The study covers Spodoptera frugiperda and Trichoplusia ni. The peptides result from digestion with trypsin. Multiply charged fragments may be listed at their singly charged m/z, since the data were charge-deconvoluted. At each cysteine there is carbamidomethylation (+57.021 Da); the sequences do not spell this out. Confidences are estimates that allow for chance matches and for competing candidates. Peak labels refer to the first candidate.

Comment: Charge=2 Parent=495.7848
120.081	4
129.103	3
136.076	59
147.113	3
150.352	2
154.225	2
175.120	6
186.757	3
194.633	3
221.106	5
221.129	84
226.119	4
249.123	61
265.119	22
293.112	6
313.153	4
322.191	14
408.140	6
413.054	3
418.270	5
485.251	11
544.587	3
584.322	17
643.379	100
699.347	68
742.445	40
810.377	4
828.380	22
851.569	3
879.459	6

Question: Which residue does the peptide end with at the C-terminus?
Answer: Lysine, written K.

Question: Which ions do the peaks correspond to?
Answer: 147.113 y1 +K | 418.270 y4 +SLA | 643.379 y6 +PQ | 322.191 y6++ | 742.445 y7 +V | 249.123 b2 +TF | 129.103 y1-H2O | 221.129 a2 | 226.119 internal-PQ | 313.153 internal-PQS | 120.081 F immonium

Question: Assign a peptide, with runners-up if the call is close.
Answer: TFVPQSLAK
Estimated probability: 95%

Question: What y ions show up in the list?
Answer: y1, y4, y6 and y7.

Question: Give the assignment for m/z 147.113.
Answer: m/z 147.113: y1, the last residue (K), charge 1+.

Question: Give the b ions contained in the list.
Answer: b2.

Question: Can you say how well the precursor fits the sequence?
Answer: +0.5 ppm, based on a calculated m/z of 495.7846.